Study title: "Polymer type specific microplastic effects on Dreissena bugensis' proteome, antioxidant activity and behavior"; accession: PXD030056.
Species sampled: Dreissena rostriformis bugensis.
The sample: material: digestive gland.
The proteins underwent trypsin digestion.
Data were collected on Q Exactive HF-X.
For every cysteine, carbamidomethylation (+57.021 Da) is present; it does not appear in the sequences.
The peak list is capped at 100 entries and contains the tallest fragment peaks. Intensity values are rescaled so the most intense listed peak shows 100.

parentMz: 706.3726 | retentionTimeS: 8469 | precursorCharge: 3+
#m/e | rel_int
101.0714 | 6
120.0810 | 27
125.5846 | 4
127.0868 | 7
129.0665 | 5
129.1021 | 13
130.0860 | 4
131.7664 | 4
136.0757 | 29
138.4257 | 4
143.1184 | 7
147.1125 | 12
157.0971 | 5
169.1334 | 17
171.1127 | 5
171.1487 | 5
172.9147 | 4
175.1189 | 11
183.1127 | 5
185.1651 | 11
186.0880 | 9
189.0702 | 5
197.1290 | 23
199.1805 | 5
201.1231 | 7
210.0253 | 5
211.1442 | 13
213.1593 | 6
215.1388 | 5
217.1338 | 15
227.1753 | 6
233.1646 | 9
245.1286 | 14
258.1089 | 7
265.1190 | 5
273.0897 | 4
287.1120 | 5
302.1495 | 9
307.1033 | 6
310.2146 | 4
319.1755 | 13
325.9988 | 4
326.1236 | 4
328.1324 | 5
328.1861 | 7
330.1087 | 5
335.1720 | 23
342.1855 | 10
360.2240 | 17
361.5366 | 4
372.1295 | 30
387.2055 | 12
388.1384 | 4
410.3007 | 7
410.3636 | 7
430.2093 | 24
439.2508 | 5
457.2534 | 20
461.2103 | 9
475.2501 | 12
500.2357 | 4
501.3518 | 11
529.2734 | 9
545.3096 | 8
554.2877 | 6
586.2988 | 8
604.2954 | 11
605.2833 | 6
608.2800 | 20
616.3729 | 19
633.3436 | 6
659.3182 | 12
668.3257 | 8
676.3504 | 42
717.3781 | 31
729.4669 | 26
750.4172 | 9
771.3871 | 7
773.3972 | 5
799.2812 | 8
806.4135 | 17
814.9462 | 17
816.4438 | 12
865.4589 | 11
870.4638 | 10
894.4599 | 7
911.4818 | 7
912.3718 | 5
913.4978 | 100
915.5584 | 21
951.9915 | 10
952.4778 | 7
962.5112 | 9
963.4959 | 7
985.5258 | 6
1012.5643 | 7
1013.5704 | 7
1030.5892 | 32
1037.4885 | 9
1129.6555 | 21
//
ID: [Carbamyl]-YKPLMPFGQVPVIEDGGVK
Match probability: 0.90
PTMs: carbamylation on the N-terminus
Theoretical neutral mass: 2116.1027 Da
Share of listed intensity explained: 41%
Cleavages seen: 12 of 18
Order not shown by the fragments: Y1-K2, P3-L4, F7-Q9, G16-V18
What each peak is:
913.50	y9
676.35	b5
717.38	y7
136.08	immonium Y
120.08	immonium F
430.21	internal PFGQ
335.17	b2
457.25	y9^2+
360.22	y4
129.10	y1-18
475.25	y5
147.11	y1
387.21	b6^2+
816.44	y8
659.32	b5-17
604.30	y6
342.19	internal PLM
529.27	internal PFGQV
302.15	internal PFG
545.31	b4
1013.57	y10 isotope
1012.56	y10
101.07	immonium Q
773.40	b6
130.09	y1-17
310.21	internal PVI